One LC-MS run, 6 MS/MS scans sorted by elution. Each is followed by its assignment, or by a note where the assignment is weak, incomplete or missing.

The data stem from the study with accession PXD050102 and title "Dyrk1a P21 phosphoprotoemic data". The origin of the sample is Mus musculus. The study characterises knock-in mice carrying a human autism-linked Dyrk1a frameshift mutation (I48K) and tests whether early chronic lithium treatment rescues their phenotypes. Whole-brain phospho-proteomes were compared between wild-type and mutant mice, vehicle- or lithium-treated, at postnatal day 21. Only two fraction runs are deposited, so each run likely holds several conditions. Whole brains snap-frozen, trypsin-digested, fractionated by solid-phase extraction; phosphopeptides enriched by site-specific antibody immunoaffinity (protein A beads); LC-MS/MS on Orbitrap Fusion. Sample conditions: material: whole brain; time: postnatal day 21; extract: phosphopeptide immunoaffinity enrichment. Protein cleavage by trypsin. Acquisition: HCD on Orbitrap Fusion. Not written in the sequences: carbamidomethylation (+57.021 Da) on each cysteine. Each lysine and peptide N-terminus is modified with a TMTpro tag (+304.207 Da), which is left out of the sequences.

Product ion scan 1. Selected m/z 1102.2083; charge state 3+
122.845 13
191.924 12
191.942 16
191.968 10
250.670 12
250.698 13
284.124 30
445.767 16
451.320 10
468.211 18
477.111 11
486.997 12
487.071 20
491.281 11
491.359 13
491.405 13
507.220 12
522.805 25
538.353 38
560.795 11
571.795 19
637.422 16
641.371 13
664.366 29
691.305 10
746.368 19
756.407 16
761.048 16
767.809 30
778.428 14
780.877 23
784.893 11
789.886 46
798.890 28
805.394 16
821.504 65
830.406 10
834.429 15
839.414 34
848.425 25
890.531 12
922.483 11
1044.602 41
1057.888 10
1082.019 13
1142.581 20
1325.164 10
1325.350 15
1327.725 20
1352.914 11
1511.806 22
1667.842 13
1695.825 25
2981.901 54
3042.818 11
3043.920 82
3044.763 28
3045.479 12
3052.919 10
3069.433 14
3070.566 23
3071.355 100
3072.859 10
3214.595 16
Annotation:
- 451.320: y1 +K
- 538.353: y2 +S
- 637.422: y3 +V
- 821.504: y5 +PS
- 1142.581: y8 +PGS[+79.9663]
- 571.795: y8²⁺
- 805.394: y13²⁺
- 641.371: b4
- 778.428: b5 +H
- 922.483: b7 +SG
- 560.795: b9²⁺ +PT
- 798.890: b15²⁺
- 1695.825: b16 +V
- 848.425: b16²⁺
- 1082.019: b21²⁺
- 890.531: y6-H3PO4
- 445.767: y6-H3PO4²⁺
- 1044.602: y8-H3PO4
- 522.805: y8-H3PO4²⁺
- 1327.725: y11-H3PO4
- 664.366: y11-H3PO4²⁺
- 1511.806: y13-H3PO4
- 756.407: y13-H3PO4²⁺
- 746.368: b14-H2O²⁺
- 789.886: b15-H2O²⁺
- 839.414: b16-H2O²⁺
- 1667.842: a16
- 284.124: internal-PGQ[+0.9840]
- 468.211: internal-PSPGQ[+0.9840]
Candidates, best first:
  GAHAHSGPTSAGSSSVPSPGQ[+0.9840]PGS[+79.9663]PSVSK (strong, 90%)
Molecular formula: C124[13C]14H221N36[15N]4O51P
Calculated mass: 3303.6018 Da
Error: +0.4 ppm

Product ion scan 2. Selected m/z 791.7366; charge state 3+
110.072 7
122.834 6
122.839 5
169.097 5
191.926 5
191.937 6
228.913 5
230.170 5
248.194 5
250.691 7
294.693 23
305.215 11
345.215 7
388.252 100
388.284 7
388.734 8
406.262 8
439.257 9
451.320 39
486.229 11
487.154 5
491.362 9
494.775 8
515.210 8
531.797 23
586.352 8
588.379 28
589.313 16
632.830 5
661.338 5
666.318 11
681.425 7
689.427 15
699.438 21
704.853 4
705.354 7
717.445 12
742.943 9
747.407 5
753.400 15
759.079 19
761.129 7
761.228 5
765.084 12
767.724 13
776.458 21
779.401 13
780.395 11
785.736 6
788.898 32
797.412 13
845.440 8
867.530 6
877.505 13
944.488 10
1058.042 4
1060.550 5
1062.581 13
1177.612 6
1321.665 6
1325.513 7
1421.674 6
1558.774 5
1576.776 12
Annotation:
- 451.320: y1 +K
- 588.379: y2 +H
- 294.693: y2²⁺
- 689.427: y3 +T
- 345.215: y3²⁺
- 776.458: y4 +S
- 388.734: y4²⁺
- 877.505: y5 +T
- 439.257: y5²⁺
- 1062.581: y7 +GQ
- 531.797: y7²⁺
- 1177.612: y8 +N[+0.9840]
- 589.313: y8²⁺
- 632.830: y9²⁺ +S
- 1321.665: y10 +G
- 661.338: y10²⁺
- 406.262: b1 +T
- 717.445: b4 +PTL
- 494.775: y6-NH3²⁺
- 1558.774: y13-H3PO4
- 586.352: b3-H2O
- 699.438: b4-H2O
- 867.530: b6-H2O
- 759.079: parent-H3PO4³⁺
- 785.736: parent-H2O³⁺
- 169.097: internal-PA
- 110.072: imm. H
- 305.215: whole tag
Candidates, best first:
  TPTLPAS[+79.9663]GSN[+0.9840]GQTSTHK (strong, 85%)
  T[+79.9663]PTLPASGSNGQTSTHK picked at isotope +1 (very weak, 5%)
Molecular formula: C85[13C]14H164N23[15N]4O37P
Calculated mass: 2372.1870 Da
Error: +0.4 ppm

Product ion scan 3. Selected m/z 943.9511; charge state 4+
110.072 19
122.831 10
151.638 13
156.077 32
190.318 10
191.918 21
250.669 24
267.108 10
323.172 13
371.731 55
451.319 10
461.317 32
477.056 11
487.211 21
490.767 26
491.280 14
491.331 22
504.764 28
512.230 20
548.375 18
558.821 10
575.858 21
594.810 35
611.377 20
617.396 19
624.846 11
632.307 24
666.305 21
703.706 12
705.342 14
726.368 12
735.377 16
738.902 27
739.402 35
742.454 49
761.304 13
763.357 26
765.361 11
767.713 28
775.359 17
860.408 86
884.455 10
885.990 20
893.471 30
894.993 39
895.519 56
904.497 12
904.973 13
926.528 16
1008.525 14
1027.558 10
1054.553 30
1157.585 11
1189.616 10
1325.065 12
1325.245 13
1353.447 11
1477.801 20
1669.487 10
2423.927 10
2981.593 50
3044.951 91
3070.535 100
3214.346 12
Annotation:
- 156.077: y1 +H
- 512.230: y4 +PMQ
- 666.305: y6 +PG
- 763.357: y7 +P
- 860.408: y8 +P
- 738.902: y11²⁺ +PSK
- 893.471: y14²⁺ +PPD
- 1054.553: y17²⁺ +PPQ
- 461.317: b1 +R
- 1008.525: b6
- 504.764: b6²⁺
- 267.108: y2-NH3
- 884.455: y14-H2O²⁺
- 742.454: b4-H3PO4
- 371.731: b4-H3PO4²⁺
- 594.810: b8-H3PO4²⁺
- 323.172: internal-PPQ
- 617.396: internal-PSK
- 632.307: internal-PPQPPD
- 926.528: internal-PPDPSK
- 110.072: imm. H
- 739.402: y11²⁺ M+1
Candidates, best first:
  RPTT[+79.9663]PAPT[+79.9663]PTT[+79.9663]PPQPPDPSKPPPGPMQH (moderate, 70%)
  RPTT[+79.9663]PAPT[+79.9663]PT[+79.9663]TPPQPPDPSKPPPGPMQH (very weak, 10%)
  RPT[+79.9663]TPAPT[+79.9663]PTT[+79.9663]PPQPPDPSKPPPGPMQH (very weak, 5%)
These differ only in where the modification sits.

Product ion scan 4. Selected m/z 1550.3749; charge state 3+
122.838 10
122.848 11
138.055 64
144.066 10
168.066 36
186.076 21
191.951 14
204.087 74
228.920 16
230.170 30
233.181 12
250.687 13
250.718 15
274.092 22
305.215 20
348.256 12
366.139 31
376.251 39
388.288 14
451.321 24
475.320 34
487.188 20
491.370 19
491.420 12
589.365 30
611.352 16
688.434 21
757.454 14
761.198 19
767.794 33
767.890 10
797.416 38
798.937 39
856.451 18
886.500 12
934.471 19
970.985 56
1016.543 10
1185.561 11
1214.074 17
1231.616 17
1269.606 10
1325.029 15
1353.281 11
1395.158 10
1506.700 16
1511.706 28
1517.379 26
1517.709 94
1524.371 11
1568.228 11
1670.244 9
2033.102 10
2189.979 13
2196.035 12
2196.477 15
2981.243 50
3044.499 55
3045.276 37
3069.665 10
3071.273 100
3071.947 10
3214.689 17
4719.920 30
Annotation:
- 451.321: y1 +K
- 611.352: y2 +C
- 797.416: y4 +GE
- 934.471: y5 +H
- 798.937: y8²⁺ +KET
- 856.451: y9²⁺ +D
- 970.985: y12²⁺ +GGD
- 1185.561: y16²⁺
- 1214.074: y17²⁺ +G
- 1395.158: y20²⁺ +SFQ
- 376.251: b1 +A
- 475.320: b2 +V
- 589.365: b3 +N
- 688.434: b4 +V
- 757.454: b5-H3PO4
- 886.500: b6-H3PO4
- 1231.616: b9-H3PO4
- 348.256: a1
- 1517.379: parent-H3PO4³⁺
- 305.215: whole tag
- 1517.709: parent-H3PO4³⁺ M+1
Candidates, best first:
  AVNVS[+79.9663]EESEWTENSFQGGQEDGGDDKETHGECK picked at isotope +1 (moderate, 70%)
  AVNVS[+79.9663]EESEWTEN[+0.9840]SFQGGQEDGGDDKETHGECK (very weak, 20%)
  AVNVSEES[+79.9663]EWTENSFQGGQEDGGDDKETHGECK picked at isotope +1 (very weak, 5%)

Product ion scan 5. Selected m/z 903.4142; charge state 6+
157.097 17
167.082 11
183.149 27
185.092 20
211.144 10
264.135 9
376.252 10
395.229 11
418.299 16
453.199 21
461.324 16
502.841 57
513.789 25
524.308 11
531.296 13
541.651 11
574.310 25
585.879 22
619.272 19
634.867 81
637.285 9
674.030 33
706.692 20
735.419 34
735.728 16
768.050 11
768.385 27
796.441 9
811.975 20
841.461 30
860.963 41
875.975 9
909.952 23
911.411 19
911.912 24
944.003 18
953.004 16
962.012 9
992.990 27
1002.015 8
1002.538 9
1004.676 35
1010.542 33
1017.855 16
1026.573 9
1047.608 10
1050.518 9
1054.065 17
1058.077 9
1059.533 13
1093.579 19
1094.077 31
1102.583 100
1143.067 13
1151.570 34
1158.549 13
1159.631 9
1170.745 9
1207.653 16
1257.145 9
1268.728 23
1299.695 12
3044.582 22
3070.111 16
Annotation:
- 1026.573: y9
- 513.789: y9²⁺
- 911.411: y16²⁺
- 376.252: b1 +A
- 911.912: y16²⁺ M+1
Candidates, best first:
  APS[+79.9663]DDGS[+79.9663]LKS[+79.9663]SS[+79.9663]PTSHWKPLAPDPSDDEHDPVDSISRPR (very weak, 10%)
  APS[+79.9663]DDGS[+79.9663]LKSS[+79.9663]S[+79.9663]PTSHWKPLAPDPSDDEHDPVDSISRPR (very weak, 10%)
  APS[+79.9663]DDGSLKS[+79.9663]S[+79.9663]S[+79.9663]PTSHWKPLAPDPSDDEHDPVDSISRPR (very weak, 5%)
  APSDDGS[+79.9663]LKSS[+79.9663]S[+79.9663]PTS[+79.9663]HWKPLAPDPSDDEHDPVDSISRPR (very weak, 5%)
These differ only in where the modification sits.

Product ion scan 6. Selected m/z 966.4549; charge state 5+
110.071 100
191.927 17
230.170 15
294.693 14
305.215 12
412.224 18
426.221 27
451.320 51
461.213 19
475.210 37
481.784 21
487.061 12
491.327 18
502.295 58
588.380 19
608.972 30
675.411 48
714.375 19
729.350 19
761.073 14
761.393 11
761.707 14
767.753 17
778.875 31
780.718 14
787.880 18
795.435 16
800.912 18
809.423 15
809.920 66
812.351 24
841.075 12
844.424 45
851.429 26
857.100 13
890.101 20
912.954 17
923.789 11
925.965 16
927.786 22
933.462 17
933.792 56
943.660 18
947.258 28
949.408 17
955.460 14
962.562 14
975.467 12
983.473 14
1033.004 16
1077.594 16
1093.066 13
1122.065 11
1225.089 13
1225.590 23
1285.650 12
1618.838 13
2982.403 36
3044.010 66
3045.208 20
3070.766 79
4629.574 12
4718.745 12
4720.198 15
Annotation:
- 451.320: y1 +K
- 588.380: y2 +H
- 294.693: y2²⁺
- 675.411: y3 +S
- 962.562: y6 +SSL
- 481.784: y6²⁺
- 1077.594: y7 +D
- 809.423: y12²⁺
- 812.351: b4
- 949.408: b5 +H
- 475.210: b5²⁺
- 787.880: b12²⁺
- 844.424: b13²⁺ +L
- 912.954: b14²⁺ +H
- 608.972: b14³⁺
- 761.707: b18³⁺
- 780.718: b19³⁺ +G
- 800.912: y12-NH3²⁺
- 502.295: b2-H3PO4
- 714.375: b4-H3PO4
- 851.429: b5-H3PO4
- 426.221: b5-H3PO4²⁺
- 729.350: b11-H2O²⁺
- 778.875: b12-H2O²⁺
- 795.435: b13-H3PO4²⁺
- 1093.066: b18-H3PO4²⁺
- 110.071: imm. H
- 305.215: whole tag
Candidates, best first:
  QS[+79.9663]PDHPTLGASVLHITEN[+0.9840]GPTEVDY[+79.9663]SPSDIQDSSLSHK (very weak, 35%)
  QS[+79.9663]PDHPTLGASVLHITENGPTEVDYS[+79.9663]PSDIQDSSLSHK picked at isotope +1 (very weak, 25%)
  QS[+79.9663]PDHPTLGASVLHITENGPTEVDY[+79.9663]SPSDIQ[+0.9840]DSSLSHK (very weak, 20%)